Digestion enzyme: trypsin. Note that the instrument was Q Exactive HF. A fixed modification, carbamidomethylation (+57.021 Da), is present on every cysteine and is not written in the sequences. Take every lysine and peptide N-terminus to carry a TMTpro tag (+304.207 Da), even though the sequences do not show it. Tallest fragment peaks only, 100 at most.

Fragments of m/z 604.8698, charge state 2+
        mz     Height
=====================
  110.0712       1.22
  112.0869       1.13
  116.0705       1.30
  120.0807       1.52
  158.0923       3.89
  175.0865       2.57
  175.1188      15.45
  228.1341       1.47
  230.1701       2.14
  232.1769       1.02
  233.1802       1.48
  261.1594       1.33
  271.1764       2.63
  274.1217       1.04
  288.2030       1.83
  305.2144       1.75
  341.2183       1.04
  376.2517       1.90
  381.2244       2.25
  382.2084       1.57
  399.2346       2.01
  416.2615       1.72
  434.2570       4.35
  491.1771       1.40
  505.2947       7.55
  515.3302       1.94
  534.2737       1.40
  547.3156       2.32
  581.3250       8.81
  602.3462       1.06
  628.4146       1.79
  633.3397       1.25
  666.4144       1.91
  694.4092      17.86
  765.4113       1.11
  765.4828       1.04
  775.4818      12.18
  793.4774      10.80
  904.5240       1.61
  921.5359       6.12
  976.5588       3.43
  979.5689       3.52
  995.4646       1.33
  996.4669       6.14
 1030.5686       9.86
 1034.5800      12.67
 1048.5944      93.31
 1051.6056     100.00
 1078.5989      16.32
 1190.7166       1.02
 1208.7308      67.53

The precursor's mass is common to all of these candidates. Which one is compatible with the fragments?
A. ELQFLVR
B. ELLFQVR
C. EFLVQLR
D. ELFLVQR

C

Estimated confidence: 99%
Peak identities:
- 175.12: y1 +R
- 288.20: y2 +L
- 416.26: y3 +Q
- 515.33: y4 +V
- 628.41: y5 +L
- 775.48: y6 +F
- 434.26: b1 +E
- 581.33: b2 +F
- 694.41: b3 +L
- 793.48: b4 +V
- 921.54: b5 +Q
- 158.09: y1-NH3
- 271.18: y2-NH3
- 399.23: y3-NH3
- 666.41: a3
- 765.48: a4
- 1208.73: precursor
- 341.22: LVQ internal
- 112.09: imm. R-NH3
- 120.08: imm. F
- 305.21: intact tag